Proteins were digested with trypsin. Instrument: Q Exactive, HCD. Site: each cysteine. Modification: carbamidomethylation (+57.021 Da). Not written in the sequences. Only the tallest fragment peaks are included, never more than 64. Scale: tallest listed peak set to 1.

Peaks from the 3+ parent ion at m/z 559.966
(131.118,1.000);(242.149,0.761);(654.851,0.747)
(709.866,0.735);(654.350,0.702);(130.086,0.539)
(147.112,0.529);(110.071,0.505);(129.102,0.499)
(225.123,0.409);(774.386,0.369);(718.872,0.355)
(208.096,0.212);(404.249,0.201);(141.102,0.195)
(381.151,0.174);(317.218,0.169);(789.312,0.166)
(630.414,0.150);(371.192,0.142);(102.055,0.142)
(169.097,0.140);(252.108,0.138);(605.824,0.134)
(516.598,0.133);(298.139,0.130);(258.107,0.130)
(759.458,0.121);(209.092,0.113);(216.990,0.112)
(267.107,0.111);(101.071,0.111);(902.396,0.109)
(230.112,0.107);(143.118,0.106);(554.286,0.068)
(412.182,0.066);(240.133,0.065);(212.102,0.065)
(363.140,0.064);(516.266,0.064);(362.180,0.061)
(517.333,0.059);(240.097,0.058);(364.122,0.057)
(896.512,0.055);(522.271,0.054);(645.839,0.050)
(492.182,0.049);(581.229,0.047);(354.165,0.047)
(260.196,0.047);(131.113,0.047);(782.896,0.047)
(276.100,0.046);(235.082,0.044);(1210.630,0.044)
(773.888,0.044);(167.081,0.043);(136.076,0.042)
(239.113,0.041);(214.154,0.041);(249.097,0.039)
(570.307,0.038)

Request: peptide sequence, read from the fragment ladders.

The precursor, m/z 559.966 with charge state 3+, has neutral mass 1676.876 Da.

The y ladder begins at 19.018 (water plus a proton) and is read from the C-terminus:
y1 147.112: +128.094 = K
y2 260.196: +113.084 = L/I
y3 317.218: +57.022 = G
y4 404.249: +87.031 = S
y5 517.333: +113.084 = L/I
y6 630.414: +113.081 = L/I
y7 759.458: +129.044 = E
y8 896.512: +137.054 = H
y(n) 1210.630: +314.118 = a gap, perhaps Q + W
Gap from the last y ion to MH+: 467.25 = residues not identified by this step

Reading from the N-terminal end, the b series starts at a proton (1.007):
b2 242.149: +241.142 = a gap, perhaps L/I + Q
b3 371.192: +129.043 = E

Joining the ladders at b 371.192 and y 1210.630: 97.07 = P

So far the sequence reads {241.142}EP{314.118}HELLSGLK, with masses in place of the unread parts. L is written for L/I.

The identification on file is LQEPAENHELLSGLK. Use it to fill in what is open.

241.142: LQ, 241.143 by calculation
314.118: AEN, 314.123 by calculation
Calculated mass 1676.873 Da; observed 1676.876 Da.

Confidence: almost certain, 99%
Explained peaks: [(147.112, "y1"), (260.196, "y2"), (317.218, "y3"), (404.249, "y4"), (517.333, "y5"), (630.414, "y6"), (759.458, "y7"), (896.512, "y8"), (570.307, "y10++"), (1210.630, "y11"), (605.824, "y11++"), (654.350, "y12++"), (718.872, "y13++"), (782.896, "y14++"), (522.271, "y14+++"), (242.149, "b2"), (371.192, "b3"), (129.102, "y1-H2O"), (130.086, "y1-NH3"), (645.839, "y12-NH3++"), (709.866, "y13-H2O++"), (773.888, "y14-H2O++"), (774.386, "y14-NH3++"), (225.123, "b2-NH3"), (354.165, "b3-NH3"), (902.396, "b8-NH3"), (214.154, "a2"), (554.286, "p-NH3+++"), (141.102, "int(PA-CO)"), (169.097, "int(PA)"), (230.112, "int(QE-CO)"), (239.113, "int(HE-CO)"), (240.097, "int(QE-H2O)"), (249.097, "int(HE-H2O)"), (252.108, "int(NH)"), (258.107, "int(QE)"), (267.107, "int(HE)"), (298.139, "int(EPA)"), (363.140, "int(ENH-H2O)"), (381.151, "int(ENH)"), (412.182, "int(PAEN)"), (101.071, "Q immonium"), (102.055, "E immonium"), (110.071, "H immonium"), (654.851, "y12++ 13C")]